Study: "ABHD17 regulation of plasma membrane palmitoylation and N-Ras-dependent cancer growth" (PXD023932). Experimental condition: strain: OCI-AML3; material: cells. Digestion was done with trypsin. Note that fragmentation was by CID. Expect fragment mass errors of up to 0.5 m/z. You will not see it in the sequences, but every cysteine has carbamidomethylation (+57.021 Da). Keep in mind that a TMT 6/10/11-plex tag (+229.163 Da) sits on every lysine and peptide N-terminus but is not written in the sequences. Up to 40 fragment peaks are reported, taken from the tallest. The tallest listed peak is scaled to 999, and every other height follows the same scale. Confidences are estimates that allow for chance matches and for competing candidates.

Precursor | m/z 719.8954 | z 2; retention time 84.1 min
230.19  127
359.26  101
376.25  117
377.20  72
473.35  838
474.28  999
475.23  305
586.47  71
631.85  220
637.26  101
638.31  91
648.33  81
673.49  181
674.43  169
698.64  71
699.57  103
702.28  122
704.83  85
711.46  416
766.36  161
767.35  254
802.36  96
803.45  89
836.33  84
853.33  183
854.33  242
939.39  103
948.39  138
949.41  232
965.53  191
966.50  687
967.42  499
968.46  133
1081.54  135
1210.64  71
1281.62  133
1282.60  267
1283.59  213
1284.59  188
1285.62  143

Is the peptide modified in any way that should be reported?
Negative.

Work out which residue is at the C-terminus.
Lysine (K).

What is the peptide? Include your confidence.
EDYESLPK 99%

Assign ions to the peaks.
{"y1": 376.25, "y2": 473.35, "y3": 586.47, "y4": 673.49, "y5": 802.36, "y6": 965.53, "b1": 359.26, "b2": 474.28, "b3": 637.26, "b4": 766.36, "b5": 853.33, "b6": 966.50, "b6-H2O": 948.39, "b2 M+1": 475.23, "b6 M+1": 967.42}

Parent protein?
Deoxynucleoside triphosphate triphosphohydrolase SAMHD1 (SAMHD1, Q9Y3Z3), residues 471 to 478.

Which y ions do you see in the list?
y1, y2, y3, y4, y5 and y6.

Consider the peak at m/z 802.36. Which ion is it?
m/z 802.36 is assigned as y5, that is, the last 5 residues (ESLPK), charge 1+.